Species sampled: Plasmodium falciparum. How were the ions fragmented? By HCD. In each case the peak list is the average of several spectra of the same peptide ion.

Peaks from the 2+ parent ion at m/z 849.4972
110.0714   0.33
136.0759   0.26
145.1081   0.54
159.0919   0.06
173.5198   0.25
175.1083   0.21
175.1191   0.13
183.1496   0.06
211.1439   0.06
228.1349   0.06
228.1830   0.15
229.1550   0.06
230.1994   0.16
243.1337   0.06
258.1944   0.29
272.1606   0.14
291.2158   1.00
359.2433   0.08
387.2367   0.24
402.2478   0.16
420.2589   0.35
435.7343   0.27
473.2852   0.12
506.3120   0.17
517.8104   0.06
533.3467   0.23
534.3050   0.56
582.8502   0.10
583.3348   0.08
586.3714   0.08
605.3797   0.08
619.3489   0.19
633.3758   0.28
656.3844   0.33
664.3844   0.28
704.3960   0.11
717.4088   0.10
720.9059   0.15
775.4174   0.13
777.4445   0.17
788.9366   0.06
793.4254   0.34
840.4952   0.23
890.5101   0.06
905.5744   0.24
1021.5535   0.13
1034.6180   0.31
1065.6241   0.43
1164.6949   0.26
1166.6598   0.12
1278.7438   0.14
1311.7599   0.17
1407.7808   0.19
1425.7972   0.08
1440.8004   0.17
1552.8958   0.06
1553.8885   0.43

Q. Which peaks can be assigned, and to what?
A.
291.2158 → y1 +K[iTRAQ4plex]
420.2589 → y2 +E
533.3467 → y3 +L
664.3844 → y4 +M
793.4254 → y5 +E
1065.6241 → y6 +K[iTRAQ4plex]
1164.6949 → y7 +V
582.8502 → y7^2
1311.7599 → y8 +F
656.3844 → y8^2
1440.8004 → y9 +E
720.9059 → y9^2
258.1944 → b1 +[iTRAQ4plex]-L
387.2367 → b2 +E
534.3050 → b3 +F
633.3758 → b4 +V
905.5744 → b5 +K[iTRAQ4plex]
1034.6180 → b6 +E
517.8104 → b6^2
583.3348 → b7^2 +M
1278.7438 → b8 +L
1407.7808 → b9 +E
704.3960 → b9^2
402.2478 → y2-H2O
775.4174 → y5-H2O
230.1994 → a1
359.2433 → a2
506.3120 → a3
605.3797 → a4
840.4952 → p-H2O^2
243.1337 → LE internal
145.1081 → cleaved tag

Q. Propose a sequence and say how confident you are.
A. {"[iTRAQ4plex]-LEFVK[iTRAQ4plex]EMLEK[iTRAQ4plex]": 0.99}